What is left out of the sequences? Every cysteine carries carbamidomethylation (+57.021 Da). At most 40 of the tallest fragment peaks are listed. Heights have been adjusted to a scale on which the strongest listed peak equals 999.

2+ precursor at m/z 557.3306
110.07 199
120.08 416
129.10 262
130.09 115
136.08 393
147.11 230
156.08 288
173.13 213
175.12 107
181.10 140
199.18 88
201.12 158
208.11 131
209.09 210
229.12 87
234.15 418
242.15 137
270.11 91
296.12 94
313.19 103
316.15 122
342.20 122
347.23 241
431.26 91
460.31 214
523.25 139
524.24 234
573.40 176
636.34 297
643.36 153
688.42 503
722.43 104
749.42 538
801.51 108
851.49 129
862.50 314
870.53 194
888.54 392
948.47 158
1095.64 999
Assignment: QPSLDILLSK - 99%
Chemical formula: C50H88N12O16
Precursor error: +2.3 ppm
Explained intensity: 61%
Bonds covered: 8 of 9
Neutral mass: 1112.647 Da
Peak annotations:
mz,ion
749.42,b7-H2O+
688.42,y6+
234.15,y2+
888.54,y8+
862.50,b8-H2O+
636.34,b6-H2O+
129.10,y1-H2O+
347.23,y3+
524.24,b5-NH3+
147.11,y1+
460.31,y4+
173.13,int(SL-CO)
209.09,b2-NH3+
870.53,y8-H2O+
573.40,y5+
201.12,int(SL)
523.25,b5-H2O+
208.11,b2-H2O+
342.20,int(LDI)
316.15,int(SLD)
130.09,y1-NH3+
801.51,y7+
296.12,b3-NH3+
229.12,int(LD)

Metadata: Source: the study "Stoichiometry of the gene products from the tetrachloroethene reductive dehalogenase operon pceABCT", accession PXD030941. Proteins were proteolysed with trypsin. The data come from Orbitrap Exploris 480.